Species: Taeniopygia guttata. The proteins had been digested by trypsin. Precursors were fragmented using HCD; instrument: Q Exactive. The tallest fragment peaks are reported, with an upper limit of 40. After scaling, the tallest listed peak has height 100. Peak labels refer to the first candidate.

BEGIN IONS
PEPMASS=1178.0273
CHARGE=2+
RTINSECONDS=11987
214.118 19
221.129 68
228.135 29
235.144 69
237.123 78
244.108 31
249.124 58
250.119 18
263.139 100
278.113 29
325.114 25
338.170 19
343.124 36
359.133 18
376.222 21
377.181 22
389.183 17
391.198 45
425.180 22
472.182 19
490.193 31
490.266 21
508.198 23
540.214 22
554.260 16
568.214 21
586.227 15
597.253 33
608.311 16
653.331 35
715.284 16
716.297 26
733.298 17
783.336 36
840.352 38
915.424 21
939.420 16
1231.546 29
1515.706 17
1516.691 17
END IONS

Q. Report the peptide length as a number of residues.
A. Residue count: 21.

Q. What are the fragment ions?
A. y2 +FA at 237.12, y3 +T at 338.17, y6 +N[Deamidated]GS at 597.25, y7 +W at 783.34, y8 +G at 840.35, y9 +V at 939.42, b2 +VY at 263.14, b3 +I at 376.22, b4 +N at 490.27, b5 +Y at 653.33, b7 +FD at 915.42, b10 +MNA at 1231.55, b13 +ANV at 1515.71, a2 at 235.14, int. NV at 214.12, int. TF-CO at 221.13, int. IN at 228.14, int. GW at 244.11, int. TF at 249.12, int. NY-CO at 250.12, int. NY at 278.11, int. GWN[Deamidated] at 359.13, int. YIN at 391.20, int. NYF at 425.18, int. YINY at 554.26

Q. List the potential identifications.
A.
- VYINYFDMNAANVGWN[Deamidated]GSTFA (prob. 95%)

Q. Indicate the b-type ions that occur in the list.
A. b2, b3, b4, b5, b7, b10 and b13.

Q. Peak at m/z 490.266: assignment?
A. m/z 490.266 is identified as b4, representing the first 4 residues (VYIN), charge 1+.

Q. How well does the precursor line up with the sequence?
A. +3.7 ppm, based on a calculated m/z of 1178.0230.